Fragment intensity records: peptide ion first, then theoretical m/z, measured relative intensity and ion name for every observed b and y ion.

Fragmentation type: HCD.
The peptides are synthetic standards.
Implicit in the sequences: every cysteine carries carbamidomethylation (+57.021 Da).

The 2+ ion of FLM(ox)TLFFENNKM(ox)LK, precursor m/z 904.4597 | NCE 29
```
    1186.593	100 y9
    1039.524	64 y8
    1400.724	39 y11
    892.456	29 y7
    774.383	25 y12^2
    260.197	14 y2
    261.160	14 b2
    408.195	14 b3
    1299.677	14 y10
    147.113	11 y1
    509.243	11 b4
    622.327	11 b5
    769.395	11 b6
```

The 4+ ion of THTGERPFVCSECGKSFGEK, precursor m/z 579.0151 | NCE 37
```
    239.114	100 b2
    147.113	42 y1
    567.277	38 y5
    692.316	27 y18^3
    752.394	26 y7
    167.092	24 y3^2
    912.424	24 y8
    333.177	22 y3
    480.245	15 y4
    340.162	12 b3
    456.716	12 y8^2
    1128.499	12 y10
    463.728	8 b8^2
    593.277	8 b10^2
    644.768	7 y11^2
    513.262	6 b9^2
    564.753	6 y10^2
    1041.467	6 y9
    636.793	5 b11^2
    658.633	5 y17^3
    695.372	5 y6
    701.314	5 b12^2
    276.155	4 y2
    894.414	4 y15^2
    987.446	4 y17^2
    1288.530	4 y11
    341.667	3 b6^2
    376.701	3 y7^2
    390.193	3 b7^2
    682.327	3 b6
    767.837	3 y13^2
    809.840	3 b14^2
    816.363	3 y14^2
    926.448	3 b8
```

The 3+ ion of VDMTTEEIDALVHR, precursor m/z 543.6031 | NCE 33
```
    710.394	100 y6
    823.478	54 y7
    215.103	53 b2
    411.246	52 y3
    595.367	52 y5
    952.521	47 y8
    312.178	44 y2
    642.333	35 y11^2
    524.330	33 y4
    1081.564	29 y9
    591.809	28 y10^2
    175.119	27 y1
    707.853	21 y12^2
    765.367	18 y13^2
    1182.611	18 y10
    541.285	12 y9^2
    298.187	7 y5^2
    355.701	7 y6^2
    1283.659	7 y11
    346.143	6 b3
    476.764	6 y8^2
    447.191	4 b4
    262.669	2 y4^2
    806.324	2 b7
```

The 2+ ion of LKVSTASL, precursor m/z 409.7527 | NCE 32
```
    132.102	100 y1
    219.134	85 y2
    242.186	22 b2
    687.404	22 b7
    600.372	21 b6
    705.414	18 y7
    391.219	13 y4
    341.255	12 b3
    344.205	6 b7^2
    428.287	6 b4
    529.334	6 b5
    290.171	3 y3
```

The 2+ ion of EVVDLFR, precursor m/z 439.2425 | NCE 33
```
    550.298	100 y4
    649.367	74 y5
    435.271	57 y3
    322.187	22 y2
    175.119	18 y1
    229.118	11 b2
    328.187	3 b3
    748.435	3 y6
    325.187	2 y5^2
    556.298	1 b5
```

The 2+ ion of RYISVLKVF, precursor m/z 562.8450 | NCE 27
```
    480.305	100 b8^2
    732.440	75 b6
    860.535	43 b7
    619.356	20 b5
    265.155	18 y2
    166.086	11 y1
    393.250	7 y3
    430.771	6 b7^2
    506.334	2 y4
    433.256	1 b3
    520.288	1 b4
```

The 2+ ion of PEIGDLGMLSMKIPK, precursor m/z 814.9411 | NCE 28
```
    244.166	100 y2
    1385.717	52 b13
    227.103	44 b2
    701.893	36 y13^2
    1004.563	36 y9
    512.235	32 b5
    1289.696	24 y12
    147.113	20 y1
    340.187	20 b3
    1117.647	20 y10
    357.250	16 y3
    1272.633	16 b12
    625.319	12 b6
    703.417	12 y6
    766.415	12 y14^2
    1402.780	12 y13
    485.345	8 y4
    693.362	8 b13^2
    813.381	8 b8
    816.501	8 y7
    926.465	8 b9
    947.542	8 y8
    1232.674	8 y11
    741.888	4 b14^2
    1144.538	4 b11
```

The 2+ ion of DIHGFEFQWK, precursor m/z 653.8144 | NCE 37
```
    333.192	100 y2
    366.177	83 b3
    147.113	57 y1
    423.199	43 b4
    539.759	38 y8^2
    699.310	38 b6
    941.452	32 y7
    570.267	19 b5
    608.319	17 y4
    846.378	14 b7
    461.251	13 y3
    884.430	8 y6
    737.362	7 y5
    974.437	7 b8
    1078.510	6 y8
    229.118	2 b2
    350.158	2 b6^2
    423.693	1 b7^2
```

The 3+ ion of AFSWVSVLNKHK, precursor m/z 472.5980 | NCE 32
```
    825.494	100 y7
    924.562	52 y8
    599.341	46 y10^2
    219.113	31 b2
    639.394	31 y5
    284.172	28 y2
    462.785	24 y8^2
    526.310	24 y4
    738.462	22 y6
    413.251	15 y7^2
    555.825	14 y9^2
    147.113	11 y1
    412.267	6 y3
    672.875	6 y11^2
    306.145	4 b3
    369.735	3 y6^2
    320.200	2 y5^2
```

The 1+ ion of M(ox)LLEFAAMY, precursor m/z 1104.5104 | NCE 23
```
    792.396	100 b7
    923.437	86 b8
    721.359	50 b6
    650.322	22 b5
    503.253	21 b4
    374.211	9 b3
    602.264	8 y5
    731.307	7 y6
    261.127	5 b2
    844.391	4 y7
    313.122	1 y2
```

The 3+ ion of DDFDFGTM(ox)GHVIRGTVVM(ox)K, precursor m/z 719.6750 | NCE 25
```
    759.400	100 y14^2
    890.448	68 y16^2
    832.934	64 y15^2
    493.157	39 b4
    231.061	21 b2
    378.130	18 b3
    730.889	18 y13^2
    963.982	14 y17^2
    640.225	11 b5
    680.365	11 y12^2
    147.113	7 y1
    509.808	7 y9^2
    606.848	7 y11^2
```

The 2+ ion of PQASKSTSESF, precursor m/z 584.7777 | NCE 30
```
    166.086	100 y1
    226.119	39 b2
    943.437	38 y9
    253.118	29 y2
    502.238	17 b10^2
    785.368	15 y7
    916.437	13 b9
    872.400	12 y8
    297.156	10 b3
    1071.495	10 y10
    458.722	9 b9^2
    1003.469	6 b10
    384.188	5 b4
    700.362	5 b7
    787.394	4 b8
    512.283	3 b5
    599.315	3 b6
```

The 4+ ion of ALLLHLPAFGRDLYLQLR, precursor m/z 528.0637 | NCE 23
```
    642.375	100 y16^3
    724.904	23 y12^2
    567.325	18 y9^2
    604.681	16 y15^3
    185.128	14 b2
    566.986	13 y14^3
    483.605	12 y12^3
    680.070	11 y17^3
    527.636	8 b14^3
    640.859	8 y10^2
    781.446	5 y13^2
    790.951	5 b14^2
    416.262	4 y3
    676.378	4 y11^2
    709.419	4 b13^2
    548.355	3 b5
    661.440	3 b6
    849.976	3 y14^2
    298.213	2 b3
    529.346	2 y4
```